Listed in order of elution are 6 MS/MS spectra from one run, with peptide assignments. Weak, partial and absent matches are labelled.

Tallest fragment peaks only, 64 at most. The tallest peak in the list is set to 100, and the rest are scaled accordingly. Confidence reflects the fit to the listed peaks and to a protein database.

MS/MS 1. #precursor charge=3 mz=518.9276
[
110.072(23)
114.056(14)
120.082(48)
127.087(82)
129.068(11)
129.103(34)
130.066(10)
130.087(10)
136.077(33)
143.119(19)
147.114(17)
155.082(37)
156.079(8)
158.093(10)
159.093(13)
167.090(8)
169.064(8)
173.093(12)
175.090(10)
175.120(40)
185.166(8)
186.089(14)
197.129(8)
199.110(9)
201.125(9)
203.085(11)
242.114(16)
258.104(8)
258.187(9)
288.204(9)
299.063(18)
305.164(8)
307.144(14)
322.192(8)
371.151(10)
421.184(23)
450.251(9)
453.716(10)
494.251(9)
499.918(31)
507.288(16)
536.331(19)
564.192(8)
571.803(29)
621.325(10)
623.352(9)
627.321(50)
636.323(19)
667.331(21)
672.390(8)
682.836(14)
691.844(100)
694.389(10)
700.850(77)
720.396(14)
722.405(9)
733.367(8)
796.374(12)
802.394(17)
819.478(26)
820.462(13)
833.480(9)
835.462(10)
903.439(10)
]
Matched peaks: 175.12 y1; 322.19 y2; 536.33 y4; 819.48 y7; 507.29 y8++; 571.80 y9++; 636.32 y10++; 700.85 y11++; 499.92 y12+++; 155.08 b2; 158.09 y1-NH3; 305.16 y2-NH3; 627.32 y10-H2O++; 691.84 y11-H2O++; 127.09 a2; 201.13 int. VT; 421.18 int. EH[+57.0215]P; 110.07 imm(H); 120.08 imm(F)
Leading candidate: GPEEEH[+57.0215]PSVTLFR
Confidence: fair
Alternatives: none in contention

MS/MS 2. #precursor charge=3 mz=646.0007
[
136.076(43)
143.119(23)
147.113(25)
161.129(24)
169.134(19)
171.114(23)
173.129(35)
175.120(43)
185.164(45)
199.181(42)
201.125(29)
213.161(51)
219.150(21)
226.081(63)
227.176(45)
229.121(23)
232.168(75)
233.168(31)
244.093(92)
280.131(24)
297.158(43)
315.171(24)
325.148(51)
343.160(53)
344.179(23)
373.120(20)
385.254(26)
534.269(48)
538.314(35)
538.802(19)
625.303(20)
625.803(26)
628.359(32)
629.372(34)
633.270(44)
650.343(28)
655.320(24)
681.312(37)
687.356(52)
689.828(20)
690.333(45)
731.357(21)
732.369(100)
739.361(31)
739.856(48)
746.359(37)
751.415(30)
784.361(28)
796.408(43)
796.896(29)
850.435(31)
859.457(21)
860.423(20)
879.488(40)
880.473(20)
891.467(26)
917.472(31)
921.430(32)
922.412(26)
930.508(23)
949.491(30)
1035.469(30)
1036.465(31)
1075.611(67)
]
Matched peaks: 175.12 y1; 534.27 y4; 732.37 y6; 860.42 y8; 244.09 b2; 343.16 b3; 891.47 b8; 226.08 b2-H2O; 325.15 b3-H2O; 315.17 a3
Leading candidate: [+27.9949]-TNVLGHLQQGGAPTPFDR
Confidence: tentative
Alternatives: none in contention

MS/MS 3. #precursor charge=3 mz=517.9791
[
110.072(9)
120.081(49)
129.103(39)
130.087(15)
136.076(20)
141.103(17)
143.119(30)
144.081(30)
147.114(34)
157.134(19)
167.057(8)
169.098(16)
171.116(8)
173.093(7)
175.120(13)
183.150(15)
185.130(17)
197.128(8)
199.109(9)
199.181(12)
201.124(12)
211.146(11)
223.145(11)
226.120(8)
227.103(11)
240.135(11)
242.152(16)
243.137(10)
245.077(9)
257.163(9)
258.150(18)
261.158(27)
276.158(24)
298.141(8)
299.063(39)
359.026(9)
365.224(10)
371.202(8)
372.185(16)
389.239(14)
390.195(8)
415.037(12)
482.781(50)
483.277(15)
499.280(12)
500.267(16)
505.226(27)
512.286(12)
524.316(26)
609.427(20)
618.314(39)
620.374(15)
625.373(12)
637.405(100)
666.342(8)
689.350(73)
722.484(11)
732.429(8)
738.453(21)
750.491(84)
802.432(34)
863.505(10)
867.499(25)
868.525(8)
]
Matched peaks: 147.11 y1; 261.16 y2; 390.20 y3; 505.23 y4; 618.31 y5; 689.35 y6; 802.43 y7; 257.16 b2; 524.32 b5; 637.41 b6; 750.49 b7; 129.10 y1-H2O; 130.09 y1-NH3; 372.19 y3-H2O; 240.14 b2-NH3; 169.10 b3-NH3++; 620.37 b6-NH3; 157.13 int. IA-CO; 183.15 int. PL-CO; 185.13 int. IA; 211.15 int. PL; 245.08 int. DE
Leading candidate: K[+14.0157]NPLGLIIALDENK
Confidence: good
Alternatives: none in contention
Modified residues: methylation on K1
Order taken from the database: K1-N2, P3-G5

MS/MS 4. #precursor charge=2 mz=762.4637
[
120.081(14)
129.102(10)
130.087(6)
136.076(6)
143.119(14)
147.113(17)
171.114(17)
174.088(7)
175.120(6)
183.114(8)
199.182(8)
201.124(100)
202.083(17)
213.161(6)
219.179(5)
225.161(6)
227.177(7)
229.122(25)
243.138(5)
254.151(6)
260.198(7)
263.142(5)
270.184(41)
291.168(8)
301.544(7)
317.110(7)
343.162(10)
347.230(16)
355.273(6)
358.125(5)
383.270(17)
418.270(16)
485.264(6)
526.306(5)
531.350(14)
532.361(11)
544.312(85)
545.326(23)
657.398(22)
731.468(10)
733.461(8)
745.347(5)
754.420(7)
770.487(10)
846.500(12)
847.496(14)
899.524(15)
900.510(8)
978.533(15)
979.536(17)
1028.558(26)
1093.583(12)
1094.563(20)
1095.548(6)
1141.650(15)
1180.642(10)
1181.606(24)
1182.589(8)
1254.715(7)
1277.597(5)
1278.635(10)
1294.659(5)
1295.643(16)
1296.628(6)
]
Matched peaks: 147.11 y1; 291.17 y3; 544.31 y5; 657.40 y6; 770.49 y7; 899.52 y8; 1028.56 y9; 1141.65 y10; 1254.72 y11; 171.11 b2; 270.18 b3; 383.27 b4; 129.10 y1-H2O; 130.09 y1-NH3; 526.31 y5-H2O; 143.12 a2; 355.27 a4; 485.26 int. LLEE
Leading candidate: GIVLLEELLPK[+27.9949]GSK
Confidence: good
Alternatives: none in contention
Modified residues: formylation on K11
Order taken from the database: G1-I2, P10-K11, G12-S13

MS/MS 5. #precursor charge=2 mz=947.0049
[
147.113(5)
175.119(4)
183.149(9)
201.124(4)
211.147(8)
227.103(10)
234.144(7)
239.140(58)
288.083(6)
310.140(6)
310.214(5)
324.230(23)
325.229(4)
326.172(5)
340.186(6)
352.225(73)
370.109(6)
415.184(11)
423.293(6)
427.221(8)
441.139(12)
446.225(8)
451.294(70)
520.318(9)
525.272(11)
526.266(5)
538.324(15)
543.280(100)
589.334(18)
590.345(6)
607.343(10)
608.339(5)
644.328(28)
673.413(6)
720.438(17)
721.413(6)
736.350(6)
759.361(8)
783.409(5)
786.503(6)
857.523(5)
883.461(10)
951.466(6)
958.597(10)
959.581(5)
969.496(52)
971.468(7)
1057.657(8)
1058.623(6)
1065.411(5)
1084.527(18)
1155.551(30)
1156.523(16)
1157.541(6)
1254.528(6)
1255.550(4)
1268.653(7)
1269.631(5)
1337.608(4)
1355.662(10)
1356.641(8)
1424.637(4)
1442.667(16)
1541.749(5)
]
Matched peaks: 147.11 y1; 234.14 y2; 446.23 y4; 543.28 y5; 644.33 y6; 759.36 y7; 969.50 y9; 1084.53 y10; 1155.55 y11; 1268.65 y12; 1355.66 y13; 1541.75 y15; 239.14 b2; 352.23 b3; 451.29 b4; 538.32 b5; 525.27 y5-H2O; 951.47 y9-H2O; 520.32 b5-H2O; 607.34 b6-H2O; 720.44 b7-H2O; 211.15 a2; 324.23 a3; 201.12 int. SL; 310.14 int. PPD; 310.21 int. PIV; 326.17 int. DPL; 427.22 int. PLDT
Leading candidate: [+27.9949]-IPIVSSLADPLDTPPDSK
Confidence: good
Alternatives: none in contention
Modified residues: formylation on the N-terminus
Order taken from the database: I1-P2, P10-L11, P15-D16

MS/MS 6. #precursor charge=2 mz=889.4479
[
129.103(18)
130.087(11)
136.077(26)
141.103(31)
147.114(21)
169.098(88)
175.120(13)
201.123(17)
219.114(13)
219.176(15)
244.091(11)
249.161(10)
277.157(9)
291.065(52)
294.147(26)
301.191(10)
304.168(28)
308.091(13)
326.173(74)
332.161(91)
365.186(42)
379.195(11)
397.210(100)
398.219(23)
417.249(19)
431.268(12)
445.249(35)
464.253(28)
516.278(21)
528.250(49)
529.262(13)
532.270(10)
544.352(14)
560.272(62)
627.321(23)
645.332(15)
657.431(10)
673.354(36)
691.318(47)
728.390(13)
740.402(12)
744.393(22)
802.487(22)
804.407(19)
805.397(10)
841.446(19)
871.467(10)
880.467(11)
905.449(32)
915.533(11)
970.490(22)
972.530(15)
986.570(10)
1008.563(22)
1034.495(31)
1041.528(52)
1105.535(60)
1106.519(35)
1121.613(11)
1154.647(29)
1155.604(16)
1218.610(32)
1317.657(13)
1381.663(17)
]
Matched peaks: 147.11 y1; 294.15 y2; 365.19 y3; 528.25 y4; 691.32 y5; 804.41 y6; 905.45 y7; 1034.50 y8; 1105.54 y9; 1218.61 y10; 1381.66 y11; 326.17 b3; 397.21 b4; 560.27 b5; 673.35 b6; 744.39 b7; 129.10 y1-H2O; 130.09 y1-NH3; 464.25 y4-CH4SO; 627.32 y5-CH4SO; 740.40 y6-CH4SO; 841.45 y7-CH4SO; 970.49 y8-CH4SO; 1041.53 y9-CH4SO; 379.20 b4-H2O; 201.12 a2; 141.10 int. PA-CO; 169.10 int. PA; 249.16 int. YL-CO; 277.16 int. YL; 332.16 int. PAY; 445.25 int. IPAY; 136.08 imm(Y)
Leading candidate: [+27.9949]-SIPAYLAETLYYAM[+15.9949]K
Confidence: good
Alternatives: none in contention
Modified residues: formylation on the N-terminus and oxidation on M14
Order taken from the database: S1-P3

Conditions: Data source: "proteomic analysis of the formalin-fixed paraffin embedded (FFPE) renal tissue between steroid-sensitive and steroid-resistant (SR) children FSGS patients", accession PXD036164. This one is from Homo sapiens. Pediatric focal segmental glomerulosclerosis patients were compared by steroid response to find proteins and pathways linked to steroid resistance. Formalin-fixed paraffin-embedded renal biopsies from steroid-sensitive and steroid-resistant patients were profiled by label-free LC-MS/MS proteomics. FFPE sections deparaffinized (xylene, ethanol series), lysed/reduced/alkylated at 99°C, trypsin digested, C18 desalted; EASY-nLC 1200 C18 75 min gradient on Q Exactive HF-X, DDA, HCD. Conditions of this sample: material: kidney biopsy, formalin-fixed paraffin-embedded; clinical group: focal segmental glomerulosclerosis (children). The digest was prepared with trypsin. Which fragmentation method? HCD.